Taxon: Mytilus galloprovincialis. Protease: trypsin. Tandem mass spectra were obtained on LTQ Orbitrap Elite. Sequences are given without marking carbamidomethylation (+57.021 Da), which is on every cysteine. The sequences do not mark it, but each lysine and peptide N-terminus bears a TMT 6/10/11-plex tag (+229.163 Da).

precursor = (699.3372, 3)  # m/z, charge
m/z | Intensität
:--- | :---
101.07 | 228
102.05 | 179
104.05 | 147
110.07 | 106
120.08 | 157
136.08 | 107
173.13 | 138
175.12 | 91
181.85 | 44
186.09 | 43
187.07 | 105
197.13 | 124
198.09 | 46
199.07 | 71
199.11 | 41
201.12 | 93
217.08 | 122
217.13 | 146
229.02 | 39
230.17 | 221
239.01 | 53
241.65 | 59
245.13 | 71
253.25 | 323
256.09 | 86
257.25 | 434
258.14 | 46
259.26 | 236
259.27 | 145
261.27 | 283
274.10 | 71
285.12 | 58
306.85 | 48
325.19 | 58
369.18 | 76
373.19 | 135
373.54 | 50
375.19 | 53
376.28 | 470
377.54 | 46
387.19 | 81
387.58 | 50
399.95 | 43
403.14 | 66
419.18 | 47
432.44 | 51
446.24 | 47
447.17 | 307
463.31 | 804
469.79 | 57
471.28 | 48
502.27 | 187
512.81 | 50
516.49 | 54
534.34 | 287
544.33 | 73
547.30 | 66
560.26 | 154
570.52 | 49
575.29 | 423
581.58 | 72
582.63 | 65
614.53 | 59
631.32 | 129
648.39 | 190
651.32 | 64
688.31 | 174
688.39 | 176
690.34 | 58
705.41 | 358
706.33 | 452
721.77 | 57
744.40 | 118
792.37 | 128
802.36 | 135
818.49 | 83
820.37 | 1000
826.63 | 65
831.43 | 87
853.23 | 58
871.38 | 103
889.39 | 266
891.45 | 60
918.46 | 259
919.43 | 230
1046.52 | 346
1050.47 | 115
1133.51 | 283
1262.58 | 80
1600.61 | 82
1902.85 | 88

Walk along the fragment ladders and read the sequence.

With a charge of 3+, the precursor at m/z 699.3372 amounts to 2094.990 Da as a neutral molecule.

Start at 19.018 (water plus a proton) and follow the y series from the C-terminus:
y1 175.12: +156.10 = R
y 502.27: +327.15 = an unread stretch
y 631.32: +129.05 = E
y 744.40: +113.08 = L/I
y 831.43: +87.03 = S
y 918.46: +87.03 = S
y 1046.52: +128.06 = Q
Whole peptide (MH+) minus the last y ion: 1049.48 = an unread stretch

Start at 1.007 (a proton) and follow the b series from the N-terminus:
b2 446.24: +445.23 = possibly D + T, or E + S, after taking off the terminal +229.16
b3 575.29: +129.05 = E
b4 706.33: +131.04 = M
b5 820.37: +114.04 = N
b6 919.43: +99.06 = V
b7 1050.47: +131.04 = M

Reading, N- to C-terminus: (445.23 Da)EMNVMQSSLE(327.15 Da)R (unresolved stretches are given as masses). L is written for L/I.

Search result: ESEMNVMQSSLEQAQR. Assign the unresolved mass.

[+229.1629]-ES accounts for the 445.23 gap (calc. 445.238).
QAQ accounts for the 327.15 gap (calc. 327.154).
Total: 2094.988 Da calculated, 2094.990 Da from the precursor.

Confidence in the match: very high, 99%
Identified fragments: b5 (820.37), b4 (706.33), b3 (575.29), y9 (1046.52), y8 (918.46), b6 (919.43), Q immonium (101.07), intact tag (230.17), y4 (502.27), E immonium (102.05), b4-H2O (688.31), M immonium (104.05), b5-H2O (802.36), y5 (631.32), a5 (792.37), y6 (744.40), b7 (1050.47), y1 (175.12), y7 (831.43), a3 (547.30), a6 (891.45), b2 (446.24)